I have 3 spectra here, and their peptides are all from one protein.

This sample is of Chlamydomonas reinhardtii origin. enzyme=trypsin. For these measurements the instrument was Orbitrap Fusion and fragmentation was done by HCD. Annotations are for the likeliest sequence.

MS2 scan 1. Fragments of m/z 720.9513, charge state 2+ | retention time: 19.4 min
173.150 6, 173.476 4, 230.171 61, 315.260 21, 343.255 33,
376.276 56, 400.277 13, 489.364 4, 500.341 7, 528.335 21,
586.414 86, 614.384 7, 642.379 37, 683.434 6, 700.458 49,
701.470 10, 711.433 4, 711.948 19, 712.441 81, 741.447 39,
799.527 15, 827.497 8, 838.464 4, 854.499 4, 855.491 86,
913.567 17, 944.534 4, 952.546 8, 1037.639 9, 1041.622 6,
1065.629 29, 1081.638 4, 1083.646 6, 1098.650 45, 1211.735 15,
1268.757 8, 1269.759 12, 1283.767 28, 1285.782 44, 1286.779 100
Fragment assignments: 376.276 = y1 | 489.364 = y2 | 586.414 = y3 | 700.458 = y4 | 799.527 = y5 | 913.567 = y6 | 1041.622 = y7 | 1098.650 = y8 | 343.255 = b1 | 400.277 = b2 | 528.335 = b3 | 642.379 = b4 | 741.447 = b5 | 855.491 = b6 | 952.546 = b7 | 1065.629 = b8 | 683.434 = y4-NH3 | 838.464 = b6-NH3 | 315.260 = a1 | 500.341 = a3 | 614.384 = a4 | 827.497 = a6 | 1037.639 = a8 | 711.948 = prec-H2O^2 | 712.441 = prec-NH3^2 | 230.171 = whole tag
Candidate peptides:
- (+229.16)-IGQNVNPIK(+229.16) (prob. 0.99)

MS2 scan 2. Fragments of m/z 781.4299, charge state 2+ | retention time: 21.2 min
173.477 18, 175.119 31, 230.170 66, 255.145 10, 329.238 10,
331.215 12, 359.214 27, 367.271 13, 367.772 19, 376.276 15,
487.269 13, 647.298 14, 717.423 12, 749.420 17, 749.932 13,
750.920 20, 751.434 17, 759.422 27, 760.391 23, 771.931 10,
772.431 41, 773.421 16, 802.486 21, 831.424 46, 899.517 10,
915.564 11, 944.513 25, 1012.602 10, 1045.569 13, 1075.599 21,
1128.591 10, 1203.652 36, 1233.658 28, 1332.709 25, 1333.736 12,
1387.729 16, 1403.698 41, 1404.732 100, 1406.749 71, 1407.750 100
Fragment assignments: 175.119 = y1 | 802.486 = y7 | 915.564 = y8 | 1075.599 = y9 | 1203.652 = y10 | 359.214 = b1 | 487.269 = b2 | 647.298 = b3 | 760.391 = b4 | 831.424 = b5 | 944.513 = b6 | 1045.569 = b7 | 1387.729 = b10 | 1128.591 = b8-H2O | 331.215 = a1 | 772.431 = prec-H2O^2 | 230.170 = whole tag
Candidate peptides:
- (+229.16)-EQC(+57.02)LALTTQLR (prob. 0.99)

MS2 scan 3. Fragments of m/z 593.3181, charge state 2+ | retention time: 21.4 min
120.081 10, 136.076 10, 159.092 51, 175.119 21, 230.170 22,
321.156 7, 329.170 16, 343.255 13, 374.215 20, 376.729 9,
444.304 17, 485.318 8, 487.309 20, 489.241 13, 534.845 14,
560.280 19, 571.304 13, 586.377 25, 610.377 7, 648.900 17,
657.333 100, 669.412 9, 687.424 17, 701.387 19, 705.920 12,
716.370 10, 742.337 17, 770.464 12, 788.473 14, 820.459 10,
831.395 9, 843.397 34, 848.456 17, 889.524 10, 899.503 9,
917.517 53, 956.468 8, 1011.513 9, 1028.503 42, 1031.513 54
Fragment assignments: 175.119 = y1 | 742.337 = y5 | 343.255 = b1 | 444.304 = b2 | 701.387 = b4 | 848.456 = b5 | 1011.513 = b6 | 321.156 = y2-NH3 | 820.459 = a5 | 120.081 = immonium F | 136.076 = immonium Y | 230.170 = whole tag
Candidate peptides:
- (+229.16)-LTPC(+57.02)FYR (prob. 0.95)

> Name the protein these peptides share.
Photosystem I reaction center subunit II, chloroplastic (psaD, Q39615).

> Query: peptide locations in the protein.
EQCLALTTQLR (119-129), LTPCFYR (134-140), IGQNVNPIK (175-183).

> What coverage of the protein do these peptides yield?
Covered: 27 of 196 residues = 14%.